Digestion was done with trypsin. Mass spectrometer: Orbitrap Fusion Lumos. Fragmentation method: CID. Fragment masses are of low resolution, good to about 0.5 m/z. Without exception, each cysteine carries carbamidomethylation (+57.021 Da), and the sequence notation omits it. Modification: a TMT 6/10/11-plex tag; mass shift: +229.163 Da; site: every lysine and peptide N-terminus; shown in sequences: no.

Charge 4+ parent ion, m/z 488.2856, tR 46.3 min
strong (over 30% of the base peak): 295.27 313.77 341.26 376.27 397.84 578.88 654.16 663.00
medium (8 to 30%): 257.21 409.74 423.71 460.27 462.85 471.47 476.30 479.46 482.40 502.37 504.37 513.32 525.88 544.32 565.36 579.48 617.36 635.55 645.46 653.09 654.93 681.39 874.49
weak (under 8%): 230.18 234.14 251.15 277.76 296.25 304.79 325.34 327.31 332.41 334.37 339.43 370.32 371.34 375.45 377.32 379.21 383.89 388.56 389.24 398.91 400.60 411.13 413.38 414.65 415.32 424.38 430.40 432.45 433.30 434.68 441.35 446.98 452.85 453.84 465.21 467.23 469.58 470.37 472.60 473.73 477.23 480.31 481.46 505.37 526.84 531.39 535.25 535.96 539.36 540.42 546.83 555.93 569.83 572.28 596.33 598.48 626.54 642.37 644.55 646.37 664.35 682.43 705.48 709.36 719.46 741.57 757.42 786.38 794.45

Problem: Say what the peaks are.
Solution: y1 +K (376.27); y2 +H (513.32); y2^2+ (257.21); y3^2+ +I (313.77); y6^2+ +TVD (471.47); y8^2+ +SQ (578.88); y9^2+ +I (635.55); b2 +SI (430.40); b3 +N (544.32); b4 +H (681.39); b4^2+ (341.26); b5 +I (794.45); b5^2+ (397.84); b10^2+ (663.00); b12^3+ +IH (525.88); y1 isotope (377.32); b4 isotope (682.43)

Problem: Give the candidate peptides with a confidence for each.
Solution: SINHISQTVDIHK
Match confidence: 99%

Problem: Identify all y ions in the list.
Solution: y1, y2, y3, y6, y8 and y9.